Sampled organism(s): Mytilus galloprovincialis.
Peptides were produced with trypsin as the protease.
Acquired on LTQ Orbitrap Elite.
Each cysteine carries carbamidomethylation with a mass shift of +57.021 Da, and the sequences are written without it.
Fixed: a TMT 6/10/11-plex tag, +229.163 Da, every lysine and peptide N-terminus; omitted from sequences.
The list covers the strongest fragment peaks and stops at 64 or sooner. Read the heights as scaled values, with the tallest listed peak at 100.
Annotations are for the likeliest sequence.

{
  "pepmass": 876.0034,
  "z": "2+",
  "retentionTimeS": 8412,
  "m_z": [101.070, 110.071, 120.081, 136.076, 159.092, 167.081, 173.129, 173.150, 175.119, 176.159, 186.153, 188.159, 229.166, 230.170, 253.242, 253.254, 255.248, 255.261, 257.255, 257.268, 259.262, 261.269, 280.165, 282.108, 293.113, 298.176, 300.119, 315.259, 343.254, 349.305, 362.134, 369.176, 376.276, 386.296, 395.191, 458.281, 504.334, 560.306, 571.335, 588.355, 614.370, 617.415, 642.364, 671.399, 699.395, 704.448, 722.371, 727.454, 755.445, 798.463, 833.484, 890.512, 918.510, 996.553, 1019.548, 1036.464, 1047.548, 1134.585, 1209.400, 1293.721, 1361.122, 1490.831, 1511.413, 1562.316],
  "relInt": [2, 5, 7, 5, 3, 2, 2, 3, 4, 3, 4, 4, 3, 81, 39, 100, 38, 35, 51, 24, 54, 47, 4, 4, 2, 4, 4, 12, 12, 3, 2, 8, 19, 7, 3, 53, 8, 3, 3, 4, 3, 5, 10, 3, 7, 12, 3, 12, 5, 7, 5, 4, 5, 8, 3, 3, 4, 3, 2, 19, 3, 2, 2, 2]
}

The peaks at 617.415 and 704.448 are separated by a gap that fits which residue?
Observed difference: 87.033. Matching residue: serine (S). Residue mass: 87.032.

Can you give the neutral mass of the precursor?
1749.992 Da, from (m/z − 1.00728) × 2.

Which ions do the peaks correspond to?
376.276 y1 +K, 504.334 y2 +Q, 617.415 y3 +L, 704.448 y4 +S, 833.484 y5 +E, 996.553 y6 +Y, 1293.721 y9 +PSI, 343.254 b1 +L, 458.281 b2 +D, 642.364 b4 +PS, 755.445 b5 +I, 918.510 b6 +Y, 1047.548 b7 +E, 1134.585 b8 +S, 315.259 a1, 614.370 a4, 727.454 a5, 890.512 a6, 280.165 PSI-H2O internal, 282.108 DPS-H2O internal, 298.176 PSI internal, 300.119 DPS internal, 101.070 imm Q, 136.076 imm Y, 230.170 tag ion

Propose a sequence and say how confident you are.
LDPSIYESLQK
Certainty: 99%

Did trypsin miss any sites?
It has none.

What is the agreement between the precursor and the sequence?
Error in ppm: +0.2 (calculated m/z 876.0032).

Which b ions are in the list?
b1, b2, b4, b5, b6, b7 and b8.